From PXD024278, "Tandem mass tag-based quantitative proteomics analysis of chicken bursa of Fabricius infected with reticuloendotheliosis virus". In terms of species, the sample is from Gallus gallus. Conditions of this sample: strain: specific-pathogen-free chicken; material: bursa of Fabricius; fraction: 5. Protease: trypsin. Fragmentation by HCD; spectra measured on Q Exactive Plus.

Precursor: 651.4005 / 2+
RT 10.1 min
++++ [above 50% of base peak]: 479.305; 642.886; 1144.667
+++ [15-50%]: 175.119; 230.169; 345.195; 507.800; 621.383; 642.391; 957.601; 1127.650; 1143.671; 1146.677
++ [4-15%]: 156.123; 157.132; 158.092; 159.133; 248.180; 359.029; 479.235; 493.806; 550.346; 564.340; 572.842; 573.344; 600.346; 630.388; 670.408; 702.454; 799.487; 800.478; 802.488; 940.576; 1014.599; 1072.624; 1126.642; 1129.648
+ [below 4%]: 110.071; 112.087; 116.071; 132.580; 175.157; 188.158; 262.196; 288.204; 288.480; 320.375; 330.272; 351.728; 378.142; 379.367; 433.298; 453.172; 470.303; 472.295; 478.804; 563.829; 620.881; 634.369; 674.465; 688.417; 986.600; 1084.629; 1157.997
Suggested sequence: [TMT6plex]-DK[TMT6plex]PSQIR (uncertain, 50%)
Fragment assignments: 112.087 is imm. R-NH3, 158.092 is y1-NH3+, 175.119 is y1+, 230.169 is intact tag, 288.204 is y2+, 345.195 is b1+, 470.303 is y6-H2O++, 479.305 is y6++, 507.800 is b5++, 564.340 is b6++, 600.346 is y5+, 642.391 is p-H2O++, 642.886 is p-NH3++, 670.408 is internal-K[TMT6plex]PSQ, 674.465 is a2+, 702.454 is b2+, 940.576 is y6-NH3+, 957.601 is y6+, 986.600 is a5+, 1014.599 is b5+